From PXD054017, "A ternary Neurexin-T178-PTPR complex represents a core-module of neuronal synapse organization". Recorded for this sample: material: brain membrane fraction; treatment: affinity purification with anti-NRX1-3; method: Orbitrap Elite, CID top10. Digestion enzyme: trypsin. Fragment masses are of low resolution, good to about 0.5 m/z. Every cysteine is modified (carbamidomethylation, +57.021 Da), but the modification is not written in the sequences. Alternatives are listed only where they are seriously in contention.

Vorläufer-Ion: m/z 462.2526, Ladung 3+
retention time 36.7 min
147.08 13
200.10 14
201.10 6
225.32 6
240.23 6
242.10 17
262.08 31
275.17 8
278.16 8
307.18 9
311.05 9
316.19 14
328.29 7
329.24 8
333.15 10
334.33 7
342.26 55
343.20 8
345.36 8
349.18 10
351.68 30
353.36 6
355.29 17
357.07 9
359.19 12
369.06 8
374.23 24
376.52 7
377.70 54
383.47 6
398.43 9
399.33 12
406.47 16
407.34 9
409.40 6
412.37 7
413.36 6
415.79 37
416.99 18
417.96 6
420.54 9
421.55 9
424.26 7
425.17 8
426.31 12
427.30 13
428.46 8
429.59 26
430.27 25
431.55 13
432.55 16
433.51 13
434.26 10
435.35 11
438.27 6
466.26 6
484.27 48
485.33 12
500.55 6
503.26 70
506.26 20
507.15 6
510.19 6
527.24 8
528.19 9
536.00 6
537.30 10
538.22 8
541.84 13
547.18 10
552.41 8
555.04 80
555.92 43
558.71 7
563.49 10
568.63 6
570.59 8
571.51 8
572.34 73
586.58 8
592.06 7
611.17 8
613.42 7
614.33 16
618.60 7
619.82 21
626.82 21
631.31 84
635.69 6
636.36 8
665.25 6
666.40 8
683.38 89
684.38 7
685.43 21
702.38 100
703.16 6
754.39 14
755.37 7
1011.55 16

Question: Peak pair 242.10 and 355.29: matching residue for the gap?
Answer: Spacing 113.19 -> leucine or isoleucine (L/I), residue mass 113.08.

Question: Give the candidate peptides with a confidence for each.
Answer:
- LQLEAQAQEVQK | high

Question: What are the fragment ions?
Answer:
  147.08 y1+
  275.17 y2+
  374.23 y3+
  503.26 y4+
  631.31 y5+
  316.19 y5++
  702.38 y6+
  351.68 y6++
  415.79 y7++
  572.34 y10++
  636.36 y11++
  242.10 b2+
  355.29 b3+
  484.27 b4+
  683.38 b6+
  342.26 b6++
  754.39 b7+
  377.70 b7++
  1011.55 b9+
  506.26 b9++
  619.82 b11++
  613.42 y5-H2O+
  614.33 y5-NH3+
  466.26 b4-H2O+
  537.30 b5-H2O+
  333.15 b6-H2O++
  485.33 b4+ 13C
  755.37 b7+ 13C

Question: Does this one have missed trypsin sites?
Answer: No, none.

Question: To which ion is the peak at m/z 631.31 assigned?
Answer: m/z 631.31 is y5+: the last 5 residues (QEVQK), charge 1+.

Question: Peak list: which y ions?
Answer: y1, y2, y3, y4, y5, y6, y7, y10 and y11.

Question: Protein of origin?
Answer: Small ribosomal subunit protein mS26 (Mrps26, Q80ZS3, Mus musculus), residues 124 to 135.